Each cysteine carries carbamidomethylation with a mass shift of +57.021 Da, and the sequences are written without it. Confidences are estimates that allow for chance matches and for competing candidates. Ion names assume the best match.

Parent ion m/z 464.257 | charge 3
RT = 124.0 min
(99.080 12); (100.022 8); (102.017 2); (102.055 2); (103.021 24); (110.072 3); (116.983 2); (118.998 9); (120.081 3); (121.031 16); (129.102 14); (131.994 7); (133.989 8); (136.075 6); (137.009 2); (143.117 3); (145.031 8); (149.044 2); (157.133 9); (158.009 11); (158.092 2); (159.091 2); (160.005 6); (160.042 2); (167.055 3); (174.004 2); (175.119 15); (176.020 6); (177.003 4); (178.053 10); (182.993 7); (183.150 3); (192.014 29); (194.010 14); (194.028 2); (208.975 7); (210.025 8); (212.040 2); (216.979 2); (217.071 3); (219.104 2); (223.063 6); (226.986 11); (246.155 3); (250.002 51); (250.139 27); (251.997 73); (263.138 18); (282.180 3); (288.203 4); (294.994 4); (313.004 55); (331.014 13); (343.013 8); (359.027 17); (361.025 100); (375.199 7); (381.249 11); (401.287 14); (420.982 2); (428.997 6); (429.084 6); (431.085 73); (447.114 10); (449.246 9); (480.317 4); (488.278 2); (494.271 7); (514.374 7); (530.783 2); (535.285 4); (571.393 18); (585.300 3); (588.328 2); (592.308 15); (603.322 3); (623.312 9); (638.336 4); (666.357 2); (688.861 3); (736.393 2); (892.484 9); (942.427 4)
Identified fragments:
* 175.119 = y1 +R
* 494.271 = y4 +YVG
* 623.312 = y5 +E
* 736.393 = y6 +L
* 892.484 = y8 +GV
* 250.139 = b4++
* 449.246 = b8++
* 530.783 = b9++ +Y
* 158.092 = y1-NH3
* 638.336 = b6-NH3
* 102.055 = immonium E
* 136.075 = immonium Y
Peptide matches:
1) RRADGVLEYVGR | highly likely, 90%
Chemical formula: C59H99N21O18
Calculated monoisotopic mass: 1389.7477 Da
Share of listed intensity explained: 10%
Bonds covered: 6 of 11
Source protein: PvdL (pvdL, Q9I157)
Residues: 4109-4120
Protein's organism: Pseudomonas aeruginosa
Neutral mass: 1389.749 Da
Order not fixed by the main ion series: R1-D4, G5-V6, V10-G11

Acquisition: Organism(s): Pseudomonas aeruginosa PAO1. Cells lysed by sonication; protein precipitated with ammonium acetate in methanol, reduced, alkylated and digested with trypsin; nanoLC-MS/MS on an EASY-nLC 1000 with a Q Exactive Plus, label-free shotgun proteomics. Conditions of this sample: strain: PAO1; material: cell lysate; medium: iron-starvation medium. The proteins were cleaved with trypsin.